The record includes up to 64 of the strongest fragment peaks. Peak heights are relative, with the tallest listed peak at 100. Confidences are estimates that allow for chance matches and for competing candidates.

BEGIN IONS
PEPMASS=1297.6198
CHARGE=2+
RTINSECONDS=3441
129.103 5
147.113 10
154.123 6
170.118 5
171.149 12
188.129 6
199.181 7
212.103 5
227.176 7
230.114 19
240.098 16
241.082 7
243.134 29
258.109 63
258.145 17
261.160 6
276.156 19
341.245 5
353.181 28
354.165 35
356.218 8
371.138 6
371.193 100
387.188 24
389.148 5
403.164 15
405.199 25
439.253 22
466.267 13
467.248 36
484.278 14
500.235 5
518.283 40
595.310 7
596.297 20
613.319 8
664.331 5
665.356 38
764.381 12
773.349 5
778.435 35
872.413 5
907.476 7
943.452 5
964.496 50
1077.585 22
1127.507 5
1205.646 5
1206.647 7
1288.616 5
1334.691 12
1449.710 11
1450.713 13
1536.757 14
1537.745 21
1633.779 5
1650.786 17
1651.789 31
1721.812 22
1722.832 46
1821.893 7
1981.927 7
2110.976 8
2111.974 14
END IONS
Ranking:
  QELIEC[Carbamidomethyl]VANSDEQLGELFLEEK via the M+1 peak: 0.70
  QELIEC[Carbamidomethyl]VAN[Deamidated]SDEQLGELFLEEK: 0.15
The 1 Da shift has two readings: isotope or deamidation.
Protein match: Elongation factor G, mitochondrial (Gfm1, Q8K0D5)
Protein's organism: Mus musculus
Precursor neutral mass: 2593.225 Da (M+1 peak)
Explained peaks, assuming the first: 129.103 y1-H2O+ | 147.113 y1+ | 199.181 LI-CO internal | 227.176 LI internal | 230.114 a2+ | 240.098 b2-H2O+ | 241.082 b2-NH3+ | 243.134 EL internal | 258.109 b2+ | 258.145 y2-H2O+ | 261.160 LF internal | 276.156 y2+ | 353.181 b3-H2O+ | 354.165 b3-NH3+ | 356.218 ELI internal | 371.138 EC[Carbamidomethyl]V-H2O internal | 371.193 b3+ | 387.188 y3-H2O+ | 389.148 EC[Carbamidomethyl]V internal | 403.164 IEC[Carbamidomethyl] internal | 405.199 y3+ | 466.267 b4-H2O+ | 467.248 b4-NH3+ | 484.278 b4+ | 518.283 y4+ | 595.310 b5-H2O+ | 596.297 b5-NH3+ | 613.319 b5+ | 665.356 y5+ | 773.349 b6+ | 778.435 y6+ | 872.413 b7+ | 907.476 y7+ | 943.452 b8+ | 964.496 y8+ | 1077.585 y9+ | 1127.507 b10-NH3+ | 1205.646 y10+ | 1206.647 y10+ 13C | 1288.616 p-NH3++ | 1334.691 y11+ | 1449.710 y12+ | 1450.713 y12+ 13C | 1536.757 y13+ | 1650.786 y14+ | 1651.789 y14+ 13C | 1721.812 y15+

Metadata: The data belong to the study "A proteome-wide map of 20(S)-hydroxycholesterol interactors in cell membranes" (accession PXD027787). Sample species: Mus musculus. Recorded for this sample: strain: NIH3T3; material: cell lysate; extract: biotinylated 20(S)-hydroxycholesterol probe pulldown. Proteolytic enzyme: trypsin. The technique used to fragment the peptides was HCD.